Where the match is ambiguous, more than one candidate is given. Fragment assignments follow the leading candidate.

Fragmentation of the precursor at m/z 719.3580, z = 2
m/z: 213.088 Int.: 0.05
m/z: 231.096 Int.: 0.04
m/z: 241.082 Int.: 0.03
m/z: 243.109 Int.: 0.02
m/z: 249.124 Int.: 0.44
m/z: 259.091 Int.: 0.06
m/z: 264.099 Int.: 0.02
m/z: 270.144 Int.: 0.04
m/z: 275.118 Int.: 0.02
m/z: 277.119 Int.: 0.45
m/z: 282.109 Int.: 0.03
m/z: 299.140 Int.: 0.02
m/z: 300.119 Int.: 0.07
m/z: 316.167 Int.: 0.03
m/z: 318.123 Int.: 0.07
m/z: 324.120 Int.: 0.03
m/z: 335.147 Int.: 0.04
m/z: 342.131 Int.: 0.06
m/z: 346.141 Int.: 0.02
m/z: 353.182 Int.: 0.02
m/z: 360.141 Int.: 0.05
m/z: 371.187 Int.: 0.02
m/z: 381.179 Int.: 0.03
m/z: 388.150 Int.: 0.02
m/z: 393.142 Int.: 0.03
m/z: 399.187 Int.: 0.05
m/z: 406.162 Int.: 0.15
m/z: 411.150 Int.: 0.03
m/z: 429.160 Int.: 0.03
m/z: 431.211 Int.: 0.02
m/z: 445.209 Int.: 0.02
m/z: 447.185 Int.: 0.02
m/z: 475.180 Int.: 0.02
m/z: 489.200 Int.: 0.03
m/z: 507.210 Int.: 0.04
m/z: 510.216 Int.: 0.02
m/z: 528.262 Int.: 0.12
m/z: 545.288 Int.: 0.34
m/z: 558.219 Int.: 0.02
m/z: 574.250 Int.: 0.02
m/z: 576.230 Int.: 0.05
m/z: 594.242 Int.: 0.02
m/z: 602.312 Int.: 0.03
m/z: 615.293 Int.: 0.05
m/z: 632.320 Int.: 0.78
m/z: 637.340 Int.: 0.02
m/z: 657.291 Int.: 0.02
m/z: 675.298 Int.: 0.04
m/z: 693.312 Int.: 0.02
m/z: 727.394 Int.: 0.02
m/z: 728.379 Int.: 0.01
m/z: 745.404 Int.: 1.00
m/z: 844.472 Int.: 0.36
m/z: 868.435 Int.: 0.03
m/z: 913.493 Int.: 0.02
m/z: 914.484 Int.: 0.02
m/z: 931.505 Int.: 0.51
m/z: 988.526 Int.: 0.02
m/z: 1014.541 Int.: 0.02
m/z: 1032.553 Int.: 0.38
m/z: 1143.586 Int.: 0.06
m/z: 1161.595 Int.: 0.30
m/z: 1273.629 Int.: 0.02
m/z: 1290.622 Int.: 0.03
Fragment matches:
y2 +C[+57.0215]R 335.147
y4 +PI 545.288
y5 +S 632.320
y6 +I 745.404
y7 +V 844.472
y8 +S 931.505
y9 +T 1032.553
y10 +E 1161.595
b2 +FE 277.119
b3 +E 406.162
b4 +T 507.210
b5 +S 594.242
b6 +V 693.312
y2-NH3 318.123
y3-NH3 431.211
y4-NH3 528.262
y5-NH3 615.293
y6-H2O 727.394
y6-NH3 728.379
y8-H2O 913.493
y8-NH3 914.484
y9-H2O 1014.541
y10-H2O 1143.586
b3-H2O 388.150
b4-H2O 489.200
b5-H2O 576.230
b6-H2O 675.298
a2 249.124
int(ET-H2O) 213.088
int(ET) 231.096
int(EE-H2O) 241.082
int(EE) 259.091
int(EET-H2O) 342.131
int(EET) 360.141
Call: FEETSVISPIC[+57.0215]R
Certainty: 99%
Precursor error: +3.1 ppm | Bond coverage: 8 of 11 | Order not shown by the fragments: F1-E2, P9-I10, C11-R12

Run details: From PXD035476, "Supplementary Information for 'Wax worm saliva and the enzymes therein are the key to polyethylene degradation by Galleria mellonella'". The analysed material came from Galleria mellonella. Conditions of this sample: material: saliva; time: larva; medium: beeswax. Digestion of the proteins employed trypsin. Run on Q Exactive HF.